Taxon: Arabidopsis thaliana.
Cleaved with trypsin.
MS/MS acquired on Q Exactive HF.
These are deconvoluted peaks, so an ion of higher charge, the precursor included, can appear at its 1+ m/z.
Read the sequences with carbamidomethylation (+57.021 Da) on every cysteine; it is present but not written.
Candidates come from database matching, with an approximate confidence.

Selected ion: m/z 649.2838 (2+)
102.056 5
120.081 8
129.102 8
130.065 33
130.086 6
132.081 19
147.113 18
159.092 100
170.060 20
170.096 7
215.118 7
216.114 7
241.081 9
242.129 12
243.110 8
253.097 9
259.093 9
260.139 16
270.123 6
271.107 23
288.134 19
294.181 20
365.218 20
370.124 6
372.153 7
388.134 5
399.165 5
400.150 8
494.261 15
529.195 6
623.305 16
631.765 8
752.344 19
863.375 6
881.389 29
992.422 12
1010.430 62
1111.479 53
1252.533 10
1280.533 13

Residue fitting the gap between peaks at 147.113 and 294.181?
They sit 147.068 apart, and that matches phenylalanine (F) (residue mass 147.068).

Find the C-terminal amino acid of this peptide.
Lysine, written K.

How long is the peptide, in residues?
Number of residues: 10.

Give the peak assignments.
  159.092 imm. W
  1010.430 y8
  1111.479 y9
  881.389 y7
  365.218 y3
  294.181 y2
  752.344 y6
  288.134 b2
  147.113 y1
  260.139 a2
  623.305 y5
  494.261 y4
  992.422 y8-H2O
  259.093 internal-EE
  241.081 internal-EE-H2O
  129.102 y1-H2O
  120.081 imm. F
  370.124 internal-EEE-H2O
  863.375 y7-H2O
  270.123 b2-H2O
  130.086 y1-NH3
  399.165 b3-H2O
  102.056 imm. E
  388.134 internal-EEE

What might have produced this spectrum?
WTEEEEEAFK
Match probability: 99%